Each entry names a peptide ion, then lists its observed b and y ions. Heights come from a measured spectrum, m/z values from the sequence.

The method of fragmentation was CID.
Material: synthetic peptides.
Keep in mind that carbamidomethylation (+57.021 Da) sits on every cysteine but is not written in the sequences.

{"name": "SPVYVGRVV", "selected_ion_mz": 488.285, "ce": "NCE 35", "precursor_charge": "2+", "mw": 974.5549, "peak_mz": [185.092,217.155,265.176,284.160,346.708,373.256,380.211,396.242,429.745,430.277,444.769,447.224,529.346,546.292,603.314,692.409,759.415,791.477,858.483,888.530], "ab": [105,36,3,321,6,45,202,191,387,1000,248,411,948,375,20,990,102,252,102,3], "ann": ["b2","y2","y5^2","b3","y6^2","y3","b7^2","y7^2","b8^2","y4","y8^2","b4","y5","b5","b6","y6","b7","y7","b8","y8"]}

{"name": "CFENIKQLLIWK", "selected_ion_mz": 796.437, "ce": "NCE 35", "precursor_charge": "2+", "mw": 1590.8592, "peak_mz": [308.106,333.192,396.689,437.149,446.276,517.260,521.345,551.192,559.360,573.802,578.366,630.344,642.887,664.276,672.444,716.422,723.384,792.371,800.503,920.429,928.598,1033.514,1041.682,1146.598,1155.725,1259.682,1284.767,1445.761], "ab": [157,800,8,300,402,52,58,167,322,116,64,66,217,576,199,156,155,4,83,102,1000,234,224,459,396,963,193,204], "ann": ["b2","y2","b6^2","b3","y3","b8^2","y8^2","b4","y4","b9^2","y9^2","b10^2","y10^2","b5","y5","y11^2","b11^2","b6","y6","b7","y7","b8","y8","b9","y9","b10","y10","b11"]}

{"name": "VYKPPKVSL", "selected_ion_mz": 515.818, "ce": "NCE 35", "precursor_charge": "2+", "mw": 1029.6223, "peak_mz": [219.134,263.139,272.179,293.173,318.202,320.705,357.221,384.753,391.234,406.755,446.297,450.271,466.284,488.287,543.350,585.340,640.403,713.434,768.498,812.503,899.535,931.561], "ab": [47,70,3,9,9,17,5,353,41,20,12,125,56,302,32,3,1000,28,231,64,11,16], "ann": ["y2","b2","y5^2","b5^2","y3","y6^2","b6^2","y7^2","b3","b7^2","y4","b8^2","y8^2","b4","y5","b5","y6","b6","y7","b7","b8","y8"]}

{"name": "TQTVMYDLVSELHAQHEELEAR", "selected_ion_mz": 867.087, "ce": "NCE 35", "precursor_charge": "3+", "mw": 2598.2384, "peak_mz": [246.156,309.166,331.161,375.199,430.230,442.217,488.283,506.246,541.765,561.270,610.294,617.325,666.836,724.333,731.358,746.368,759.369,774.874,794.887,824.408,858.917,880.950,883.427,927.446,938.463,952.444,1011.485,1019.995,1051.513,1082.522,1085.515,1113.031,1135.050,1138.545,1185.573,1213.071,1219.581,1249.603,1267.588,1332.666,1517.730,1588.768], "ab": [4,5,19,2,16,10,4,12,21,17,30,4,18,21,30,21,4,100,9,100,13,57,13,22,129,15,50,347,25,18,667,37,445,15,1000,9,12,9,5,8,2,1], "ann": ["y2","y5^2","b3","y3","b4","y7^2","y4","y8^2","y9^2","b5","y10^2","y5","y11^2","b6","y12^2","y6","b13^2","y13^2","b14^2","y14^2","b15^2","y15^2","y7","b16^2","y16^2","b8","y8","y17^2","b9","y9","y18^2","b19^2","y19^2","b10","y20^2","b21^2","y10","y21^2","b11","y11","b13","b14"]}

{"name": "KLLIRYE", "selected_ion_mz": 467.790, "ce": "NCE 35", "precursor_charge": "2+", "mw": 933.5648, "peak_mz": [148.060,242.186,290.658,311.124,312.731,347.200,355.270,394.263,403.742,580.309,624.456,693.393,787.519,806.477], "ab": [330,74,10,47,14,42,74,297,117,292,25,1000,495,807], "ann": ["y1","b2","y4^2","y2","b5^2","y5^2","b3","b6^2","y6^2","y4","b5","y5","b6","y6"]}

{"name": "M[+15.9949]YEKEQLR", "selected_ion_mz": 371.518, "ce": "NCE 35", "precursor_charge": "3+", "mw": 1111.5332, "peak_mz": [144.605,175.119,208.634,273.156,288.203,311.106,337.203,349.147,401.725,413.176,416.262,440.149,469.718,483.256,545.304,568.244,673.399,697.286], "ab": [4,192,45,31,188,169,307,87,1000,21,91,31,25,795,48,153,14,6], "ann": ["y2^2","y1","y3^2","y4^2","y2","b2","y5^2","b5^2","y6^2","b6^2","y3","b3","b7^2","y7^2","y4","b4","y5","b5"]}

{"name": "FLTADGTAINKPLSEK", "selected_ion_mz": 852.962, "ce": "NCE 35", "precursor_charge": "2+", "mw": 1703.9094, "peak_mz": [261.160,276.155,362.207,363.187,433.245,464.777,476.271,500.295,548.271,550.819,573.324,579.330,605.293,615.330,636.843,672.362,701.419,706.341,715.388,722.886,777.378,779.428,815.462,890.462,928.546,999.583,1004.505,1100.631,1132.600,1157.652,1229.652,1272.679,1342.737,1343.717,1429.769,1444.764,1557.848,1558.811], "ab": [45,30,68,142,24,13,21,19,190,18,729,203,29,13,112,253,204,57,80,1000,125,205,608,122,424,499,69,203,129,977,16,320,116,159,45,170,13,96], "ann": ["b2","y2","b3","y3","b4","y8^2","y4","y9^2","b5","y10^2","y5","y11^2","b6","b12^2","y12^2","y13^2","y6","b7","b14^2","y14^2","b8","y15^2","y7","b9","y8","y9","b10","y10","b11","y11","b12","y12","b13","y13","b14","y14","y15","b15"]}